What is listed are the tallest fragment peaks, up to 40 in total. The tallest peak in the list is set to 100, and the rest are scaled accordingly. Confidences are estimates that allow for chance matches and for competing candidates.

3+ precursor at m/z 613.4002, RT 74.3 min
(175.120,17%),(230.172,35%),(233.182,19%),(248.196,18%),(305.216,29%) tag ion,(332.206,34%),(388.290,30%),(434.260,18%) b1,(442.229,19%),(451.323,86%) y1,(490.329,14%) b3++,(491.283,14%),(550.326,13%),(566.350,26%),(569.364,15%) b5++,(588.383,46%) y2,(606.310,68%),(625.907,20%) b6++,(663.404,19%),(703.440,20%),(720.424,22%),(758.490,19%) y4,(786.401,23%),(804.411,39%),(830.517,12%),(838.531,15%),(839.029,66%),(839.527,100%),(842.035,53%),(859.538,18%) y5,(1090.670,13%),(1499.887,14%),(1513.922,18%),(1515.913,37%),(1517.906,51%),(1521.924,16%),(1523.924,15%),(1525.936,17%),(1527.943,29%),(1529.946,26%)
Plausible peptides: {"[+304.2071]-EK[+304.2071]LTGLHK[+304.2071]": "99%"}
Calculated mass: 1837.1607 Da | Precursor mass error: +9.8 ppm | Intensity explained: 23% | Bonds covered: 6 of 7 | Neutral mass: 1837.179 Da
Probably co-isolated: [+304.2071]-ADDPTMGEGPDK[+304.2071]/3 at m/z 614.32, with b2 at 491.283, y2 at 566.350, b3 at 606.310, y3 at 663.404, y4 at 720.424, b5 at 804.411

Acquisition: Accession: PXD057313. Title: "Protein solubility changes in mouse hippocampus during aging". Taxon: Mus musculus. Sample conditions: run type: fraction series; material: hippocampus; fraction: 20. Protein cleavage by trypsin. Setup: Orbitrap Exploris 480, HCD.